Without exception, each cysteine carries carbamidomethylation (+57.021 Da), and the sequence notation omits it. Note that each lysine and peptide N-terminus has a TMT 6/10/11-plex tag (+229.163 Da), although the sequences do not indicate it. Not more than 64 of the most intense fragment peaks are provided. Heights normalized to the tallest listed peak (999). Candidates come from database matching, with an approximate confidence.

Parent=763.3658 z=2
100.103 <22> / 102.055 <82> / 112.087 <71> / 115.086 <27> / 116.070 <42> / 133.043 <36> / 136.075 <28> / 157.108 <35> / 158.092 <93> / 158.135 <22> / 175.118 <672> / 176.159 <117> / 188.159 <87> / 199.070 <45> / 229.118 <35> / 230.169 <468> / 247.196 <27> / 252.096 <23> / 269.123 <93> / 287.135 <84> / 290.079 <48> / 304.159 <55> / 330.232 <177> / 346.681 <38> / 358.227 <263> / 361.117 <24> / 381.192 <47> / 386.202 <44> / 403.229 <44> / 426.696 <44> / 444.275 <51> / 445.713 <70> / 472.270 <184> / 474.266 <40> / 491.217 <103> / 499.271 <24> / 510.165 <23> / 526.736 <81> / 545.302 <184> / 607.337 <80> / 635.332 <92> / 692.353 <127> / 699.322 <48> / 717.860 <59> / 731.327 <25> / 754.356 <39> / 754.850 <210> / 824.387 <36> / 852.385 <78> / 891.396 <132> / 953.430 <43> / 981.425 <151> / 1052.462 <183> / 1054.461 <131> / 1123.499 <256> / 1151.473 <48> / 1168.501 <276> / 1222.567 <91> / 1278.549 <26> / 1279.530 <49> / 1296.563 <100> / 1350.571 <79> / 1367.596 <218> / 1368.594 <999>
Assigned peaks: {"175.118": "y1 +R", "304.159": "y2 +E", "403.229": "y3 +V", "474.266": "y4 +A", "545.302": "y5 +A", "891.396": "y8 +GCE", "1054.461": "y9 +Y", "1168.501": "y10 +N", "358.227": "b1 +Q", "472.270": "b2 +N", "635.332": "b3 +Y", "692.353": "b4 +G", "852.385": "b5 +C", "981.425": "b6 +E", "1052.462": "b7 +A", "1123.499": "b8 +A", "1222.567": "b9 +V", "157.108": "y1-H2O", "158.092": "y1-NH3", "287.135": "y2-NH3", "386.202": "y3-NH3", "1151.473": "y10-NH3", "330.232": "a1", "444.275": "a2", "607.337": "a3", "824.387": "a5", "953.430": "a6", "754.356": "parent-H2O 2+", "754.850": "parent-NH3 2+", "229.118": "int. VE", "290.079": "int. CE", "361.117": "int. CEA", "510.165": "int. YGCE", "102.055": "imm. E", "112.087": "imm. R-NH3", "133.043": "imm. C(cam)", "136.075": "imm. Y", "230.169": "whole tag"}
Rank 1: QNYGCEAAVER
Confidence in the match: almost certain
Modifications: only the fixed ones
Calculated mass: 1524.7194 Da
Precursor error: -1.5 ppm
Explained intensity: 65%
Protein match: Complement component C3 (NvC3-1, B9X080)
Organism: Nematostella vectensis

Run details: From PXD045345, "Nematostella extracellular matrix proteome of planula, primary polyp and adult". The sample material stems from Nematostella vectensis. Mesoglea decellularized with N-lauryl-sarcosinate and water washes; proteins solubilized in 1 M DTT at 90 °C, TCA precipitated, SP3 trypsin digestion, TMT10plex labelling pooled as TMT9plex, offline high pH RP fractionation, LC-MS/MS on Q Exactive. The sample: material: decellularized mesoglea (extracellular matrix). Protease for the digest: trypsin. Run on Q Exactive.